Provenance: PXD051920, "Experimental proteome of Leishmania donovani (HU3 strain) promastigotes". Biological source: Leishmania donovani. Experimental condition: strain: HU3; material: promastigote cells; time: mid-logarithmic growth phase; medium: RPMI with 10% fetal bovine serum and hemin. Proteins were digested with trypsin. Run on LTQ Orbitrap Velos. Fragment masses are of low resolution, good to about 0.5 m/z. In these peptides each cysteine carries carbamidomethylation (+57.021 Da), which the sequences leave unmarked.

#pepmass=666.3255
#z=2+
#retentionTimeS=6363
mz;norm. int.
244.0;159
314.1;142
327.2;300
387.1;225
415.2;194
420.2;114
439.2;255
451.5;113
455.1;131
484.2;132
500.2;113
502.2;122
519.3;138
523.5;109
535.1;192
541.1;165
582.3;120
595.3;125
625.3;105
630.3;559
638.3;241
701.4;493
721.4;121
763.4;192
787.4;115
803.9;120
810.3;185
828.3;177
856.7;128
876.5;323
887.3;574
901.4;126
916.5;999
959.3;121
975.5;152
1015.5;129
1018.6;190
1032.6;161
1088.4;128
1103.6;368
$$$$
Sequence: AELMWAQEEPK [99%]
PTMs: none | Formula: C59H90N14O19S | Mass error: +10.3 ppm | Cleavages seen: 7 of 10
Labelled peaks: y2 = 244.0; b3 = 314.1; y4-H2O = 484.2; y4 = 502.2; y5 = 630.3; y6 = 701.4; y7 = 887.3; b8 = 959.3; y8 = 1018.6; b9 = 1088.4